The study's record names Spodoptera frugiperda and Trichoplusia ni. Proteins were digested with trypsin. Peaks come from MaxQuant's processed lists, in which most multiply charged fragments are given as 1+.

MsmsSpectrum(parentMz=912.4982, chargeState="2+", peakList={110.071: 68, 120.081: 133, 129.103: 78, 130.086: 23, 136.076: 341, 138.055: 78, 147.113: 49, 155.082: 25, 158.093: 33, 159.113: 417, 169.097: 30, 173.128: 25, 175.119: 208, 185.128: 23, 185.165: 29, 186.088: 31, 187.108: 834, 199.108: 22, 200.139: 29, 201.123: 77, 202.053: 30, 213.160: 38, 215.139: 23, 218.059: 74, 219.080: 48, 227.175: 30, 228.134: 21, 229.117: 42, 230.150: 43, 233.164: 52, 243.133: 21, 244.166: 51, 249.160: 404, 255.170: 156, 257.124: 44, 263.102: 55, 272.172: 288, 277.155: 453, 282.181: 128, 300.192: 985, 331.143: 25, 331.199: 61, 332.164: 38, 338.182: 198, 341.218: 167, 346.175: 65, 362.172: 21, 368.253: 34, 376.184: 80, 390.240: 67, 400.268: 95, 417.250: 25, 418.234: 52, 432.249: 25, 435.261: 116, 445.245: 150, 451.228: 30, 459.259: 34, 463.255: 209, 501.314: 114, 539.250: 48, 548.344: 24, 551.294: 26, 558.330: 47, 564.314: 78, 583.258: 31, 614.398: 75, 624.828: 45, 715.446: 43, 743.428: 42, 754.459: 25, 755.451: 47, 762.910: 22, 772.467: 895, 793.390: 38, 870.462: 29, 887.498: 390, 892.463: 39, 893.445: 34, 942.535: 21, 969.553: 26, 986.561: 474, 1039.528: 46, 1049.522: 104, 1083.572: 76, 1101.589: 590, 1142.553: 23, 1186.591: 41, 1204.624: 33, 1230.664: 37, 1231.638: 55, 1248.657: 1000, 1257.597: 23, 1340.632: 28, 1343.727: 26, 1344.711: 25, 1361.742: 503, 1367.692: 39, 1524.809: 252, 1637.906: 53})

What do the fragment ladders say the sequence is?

At charge 2+, a precursor m/z of 912.4982 gives a neutral mass of 1822.982 Da.

For the y series, read from the C-terminus and start from water plus a proton (19.018):
y1 175.119: +156.101 = R
y2 272.172: +97.053 = P
y3 400.268: +128.096 = K
y4 501.314: +101.046 = T
y5 614.398: +113.084 = L/I
y6 715.446: +101.048 = T
y7 772.467: +57.021 = G
y8 887.498: +115.031 = D
y9 986.561: +99.063 = V
y10 1101.589: +115.028 = D
y11 1248.657: +147.068 = F
y12 1361.742: +113.085 = L/I
y13 1524.809: +163.067 = Y
Subtract the last y ion from the whole peptide (MH+): 299.18 = a gap, perhaps L/I + W

With a proton (1.007) as the starting point, the b ladder from the N-terminus reads:
b2 187.108: +186.101 = a gap, perhaps S + V
b3 300.192: +113.084 = L/I
b4 463.255: +163.063 = Y

Combined: <186.101>LYLFDVDGTLTKPR. These steps give only the mass of each gap. Mass does not tell L from I, so L stands for either.

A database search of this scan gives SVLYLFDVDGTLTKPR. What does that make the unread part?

186.101: SV, 186.100 by calculation
Its calculated mass is 1822.983 Da, and the precursor gives 1822.982.

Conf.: high
What each peak is: 120.081 immonium F, 136.076 immonium Y, 158.093 y1-NH3, 159.113 a2, 169.097 b2-H2O, 175.119 y1, 185.165 internal VL-CO, 187.108 b2, 213.160 internal VL, 215.139 internal TL, 230.150 internal TK, 249.160 internal LY-CO, 263.102 internal FD, 272.172 y2, 277.155 internal LY, 282.181 b3-H2O, 300.192 b3, 362.172 internal FDV, 376.184 internal LFD, 390.240 internal LYL, 400.268 y3, 435.261 a4, 445.245 b4-H2O, 463.255 b4, 501.314 y4, 539.250 internal YLFD, 551.294 y10++, 558.330 b5-H2O, 614.398 y5, 624.828 y11++, 715.446 y6, 754.459 y7-H2O, 762.910 y13++, 772.467 y7, 870.462 y8-NH3, 887.498 y8, 986.561 y9, 1083.572 y10-H2O, 1101.589 y10, 1231.638 y11-NH3, 1248.657 y11, 1343.727 y12-H2O, 1344.711 y12-NH3, 1361.742 y12, 1524.809 y13